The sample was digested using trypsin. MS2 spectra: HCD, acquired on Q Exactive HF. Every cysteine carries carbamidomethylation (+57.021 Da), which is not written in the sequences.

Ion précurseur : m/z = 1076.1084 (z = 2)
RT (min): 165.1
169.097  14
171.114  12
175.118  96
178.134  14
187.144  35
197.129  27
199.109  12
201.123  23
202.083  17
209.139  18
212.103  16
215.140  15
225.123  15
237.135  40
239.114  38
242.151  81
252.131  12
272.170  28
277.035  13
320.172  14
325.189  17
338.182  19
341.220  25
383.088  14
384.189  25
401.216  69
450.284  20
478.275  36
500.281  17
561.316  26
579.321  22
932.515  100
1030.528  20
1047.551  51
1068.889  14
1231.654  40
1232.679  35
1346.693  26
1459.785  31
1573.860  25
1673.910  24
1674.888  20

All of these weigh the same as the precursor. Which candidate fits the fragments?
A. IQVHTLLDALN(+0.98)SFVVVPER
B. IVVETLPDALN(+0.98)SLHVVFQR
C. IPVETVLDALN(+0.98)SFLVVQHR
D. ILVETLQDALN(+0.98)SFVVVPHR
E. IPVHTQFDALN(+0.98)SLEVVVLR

Answer: A (IQVHTLLDALN(+0.98)SFVVVPER). Matched b and y ion counts: 13 for A, 1 for B, 1 for C, 1 for D and 2 for E.

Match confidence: confident
Peak assignments: y8 932.52, y1 175.12, b2 242.15, y3 401.22, y9 1047.55, internal-VH 237.14, y11 1231.65, internal-HT 239.11, b4 478.28, internal-TL-CO 187.14, y13 1459.79, internal-VP 197.13, y12 1346.69, b5-H2O 561.32, b3 341.22, y3-NH3 384.19, y15 1673.91, b5 579.32, a4 450.28, y9-NH3 1030.53, internal-VHT 338.18, internal-VH-CO 209.14, y4 500.28, internal-TL 215.14, b2-NH3 225.12, internal-VHT-H2O 320.17